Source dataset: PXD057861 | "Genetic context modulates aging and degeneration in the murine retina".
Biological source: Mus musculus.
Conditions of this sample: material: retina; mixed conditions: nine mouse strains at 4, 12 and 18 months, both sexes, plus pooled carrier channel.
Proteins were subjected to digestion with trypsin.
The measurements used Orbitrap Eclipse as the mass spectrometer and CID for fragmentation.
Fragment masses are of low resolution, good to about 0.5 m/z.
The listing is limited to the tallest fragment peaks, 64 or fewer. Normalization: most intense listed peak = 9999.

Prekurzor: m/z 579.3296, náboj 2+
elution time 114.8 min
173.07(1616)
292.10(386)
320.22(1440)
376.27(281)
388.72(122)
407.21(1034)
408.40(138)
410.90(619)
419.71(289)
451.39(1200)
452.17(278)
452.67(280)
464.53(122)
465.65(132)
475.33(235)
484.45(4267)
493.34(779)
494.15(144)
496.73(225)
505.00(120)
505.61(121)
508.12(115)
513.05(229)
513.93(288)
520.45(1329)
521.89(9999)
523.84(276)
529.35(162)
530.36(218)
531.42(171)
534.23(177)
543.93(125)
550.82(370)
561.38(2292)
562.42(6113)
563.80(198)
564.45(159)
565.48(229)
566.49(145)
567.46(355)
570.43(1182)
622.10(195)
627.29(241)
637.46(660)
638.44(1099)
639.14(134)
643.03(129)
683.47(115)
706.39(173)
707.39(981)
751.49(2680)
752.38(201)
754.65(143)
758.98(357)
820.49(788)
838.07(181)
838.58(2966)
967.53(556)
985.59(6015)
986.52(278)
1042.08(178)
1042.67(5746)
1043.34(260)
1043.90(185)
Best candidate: (tmtpro)-VAYISFGP
Certainty: 0.99
Elemental formula: C50[13C]7H85N9[15N]2O14; Theoretical neutral mass: 1156.6453 Da; Error: -0.6 ppm; Neutral mass: 1156.645 Da
Peaks accounted for:
* 985.59 = b6
* 1042.67 = b7
* 838.58 = b5
* 751.49 = b4
* 173.07 = y2
* 320.22 = y3
* 520.45 = y5
* 570.43 = precursor-H2O(2+)
* 638.44 = b3
* 407.21 = y4
* 820.49 = b5-H2O
* 967.53 = b6-H2O
* 376.27 = a1
* 986.52 = b6+i
* 475.33 = b2
* 752.38 = b4+i
* 408.40 = y4+i